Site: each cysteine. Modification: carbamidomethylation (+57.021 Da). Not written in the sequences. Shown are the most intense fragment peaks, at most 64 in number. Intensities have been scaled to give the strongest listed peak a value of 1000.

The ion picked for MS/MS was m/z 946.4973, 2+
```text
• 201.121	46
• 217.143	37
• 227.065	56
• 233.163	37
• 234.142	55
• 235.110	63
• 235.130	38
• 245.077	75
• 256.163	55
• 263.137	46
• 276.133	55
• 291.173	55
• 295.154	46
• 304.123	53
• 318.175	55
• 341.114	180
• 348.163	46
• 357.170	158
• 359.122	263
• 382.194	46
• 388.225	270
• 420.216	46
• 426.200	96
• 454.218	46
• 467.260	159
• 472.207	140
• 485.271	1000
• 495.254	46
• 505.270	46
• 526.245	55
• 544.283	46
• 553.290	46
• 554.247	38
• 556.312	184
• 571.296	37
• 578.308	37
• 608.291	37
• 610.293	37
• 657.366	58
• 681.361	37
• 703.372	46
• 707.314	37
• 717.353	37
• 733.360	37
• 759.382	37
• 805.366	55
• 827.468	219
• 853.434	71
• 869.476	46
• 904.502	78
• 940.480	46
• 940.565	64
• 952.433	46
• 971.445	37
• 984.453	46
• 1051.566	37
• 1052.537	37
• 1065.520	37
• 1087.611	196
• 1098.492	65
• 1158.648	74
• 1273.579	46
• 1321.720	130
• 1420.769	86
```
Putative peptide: EDNIVYAFLGLTAPPGSK
Confidence: confident
Formula: C87H134N20O27 | Precursor mass error: +3.9 ppm | Share of listed intensity explained: 63% | Bond coverage: 13 of 17 | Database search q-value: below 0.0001 | Precursor neutral mass: 1890.980 Da
Explained peaks:
485.271  y5
388.225  y4
359.122  b3
827.468  y9
1087.611  y11
556.312  y6
341.114  b3-H2O
467.260  y5-H2O
472.207  b4
1321.720  y13
1420.769  y14
245.077  b2
1158.648  y12
940.565  y10
235.110  internal YA
657.366  y7
227.065  b2-H2O
234.142  y2
805.366  b7
263.137  internal VY
952.433  b8
554.247  b5-NH3
1065.520  b9

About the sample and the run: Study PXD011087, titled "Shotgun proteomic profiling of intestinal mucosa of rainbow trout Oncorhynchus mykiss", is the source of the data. In terms of species, the sample is from Oncorhynchus mykiss. The sample: material: posterior intestinal mucosa; treatment: Yersinia ruckeri biotype 1 (CSF007-82) bath exposure; time: 3 days post exposure; extract: FASP tryptic digest. Proteolysis was carried out with trypsin. Analysis was carried out on TripleTOF 5600.